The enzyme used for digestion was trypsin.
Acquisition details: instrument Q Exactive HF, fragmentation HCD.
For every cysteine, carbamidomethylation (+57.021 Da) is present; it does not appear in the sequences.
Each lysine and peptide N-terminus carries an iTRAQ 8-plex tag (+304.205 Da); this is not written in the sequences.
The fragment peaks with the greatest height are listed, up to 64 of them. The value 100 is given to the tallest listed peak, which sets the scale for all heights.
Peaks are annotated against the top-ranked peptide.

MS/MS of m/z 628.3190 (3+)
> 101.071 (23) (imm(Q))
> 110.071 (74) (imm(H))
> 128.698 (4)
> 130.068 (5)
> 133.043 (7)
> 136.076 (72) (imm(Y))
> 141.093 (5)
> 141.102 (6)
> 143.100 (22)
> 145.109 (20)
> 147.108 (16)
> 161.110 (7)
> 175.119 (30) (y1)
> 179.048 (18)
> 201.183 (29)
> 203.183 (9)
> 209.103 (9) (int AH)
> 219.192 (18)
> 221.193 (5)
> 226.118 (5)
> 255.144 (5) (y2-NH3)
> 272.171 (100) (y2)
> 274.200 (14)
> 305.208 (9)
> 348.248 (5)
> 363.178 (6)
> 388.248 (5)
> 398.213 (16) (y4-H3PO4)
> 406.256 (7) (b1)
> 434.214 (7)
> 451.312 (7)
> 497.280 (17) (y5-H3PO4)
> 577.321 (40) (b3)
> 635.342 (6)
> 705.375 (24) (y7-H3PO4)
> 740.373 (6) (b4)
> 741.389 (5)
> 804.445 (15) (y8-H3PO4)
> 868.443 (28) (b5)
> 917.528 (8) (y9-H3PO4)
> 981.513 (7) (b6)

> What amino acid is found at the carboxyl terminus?
Arginine (R)

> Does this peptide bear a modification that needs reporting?
Yep: phosphorylation on S12.

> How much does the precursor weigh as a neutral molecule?
The calculation (m/z − 1.00728) × 3 returns 1881.935 Da.

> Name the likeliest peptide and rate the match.
TGNYQLVAHVGS[Phospho]PR
Reliability: near certain, 99%
Alternatives: none close

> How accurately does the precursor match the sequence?
Computed m/z 628.3208, giving -2.8 ppm error.

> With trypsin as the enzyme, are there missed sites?
No missed sites.

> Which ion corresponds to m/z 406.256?
The peak at m/z 406.256 belongs to b1, i.e. the first residue (T), charge 1+.